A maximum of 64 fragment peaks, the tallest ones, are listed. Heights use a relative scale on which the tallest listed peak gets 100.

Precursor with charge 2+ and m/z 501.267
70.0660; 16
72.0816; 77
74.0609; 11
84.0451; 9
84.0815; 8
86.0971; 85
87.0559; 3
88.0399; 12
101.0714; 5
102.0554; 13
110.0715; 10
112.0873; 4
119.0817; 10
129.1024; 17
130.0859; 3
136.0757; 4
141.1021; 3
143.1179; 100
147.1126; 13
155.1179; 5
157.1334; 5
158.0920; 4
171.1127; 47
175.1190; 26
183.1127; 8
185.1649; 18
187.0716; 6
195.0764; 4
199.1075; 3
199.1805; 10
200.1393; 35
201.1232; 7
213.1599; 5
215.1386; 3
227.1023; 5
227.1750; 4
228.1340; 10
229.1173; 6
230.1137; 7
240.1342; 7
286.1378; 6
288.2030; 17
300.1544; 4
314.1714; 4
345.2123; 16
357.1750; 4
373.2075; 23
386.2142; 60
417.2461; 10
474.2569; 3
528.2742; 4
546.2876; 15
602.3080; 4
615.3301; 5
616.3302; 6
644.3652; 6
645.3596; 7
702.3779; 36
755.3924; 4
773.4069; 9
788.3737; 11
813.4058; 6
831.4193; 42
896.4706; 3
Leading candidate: AVEGVEELR
Est. probability: 0.99
Share of listed intensity explained: 57%
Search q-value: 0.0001
Protein's organism: Myxococcus xanthus
Residues whose order the peaks leave open: A1-V2
Peaks accounted for:
72.08 → imm(V)
84.05 → imm(E-18)
86.10 → imm(L/I)
102.06 → imm(E)
112.09 → imm(R-17)
143.12 → a2
158.09 → y1-17
171.11 → b2
175.12 → y1
187.07 → internal EG
201.12 → internal VE-28
229.12 → internal VE
286.14 → internal VEG
288.20 → y2
300.15 → b3
357.18 → b4
417.25 → y3
528.27 → y4-18
546.29 → y4
645.36 → y5
702.38 → y6
813.41 → y7-18
831.42 → y7

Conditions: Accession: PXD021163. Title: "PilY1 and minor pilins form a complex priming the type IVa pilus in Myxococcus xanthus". This sample is of Myxococcus xanthus DK 1622 origin. Digested with trypsin. For these measurements the instrument was Q Exactive.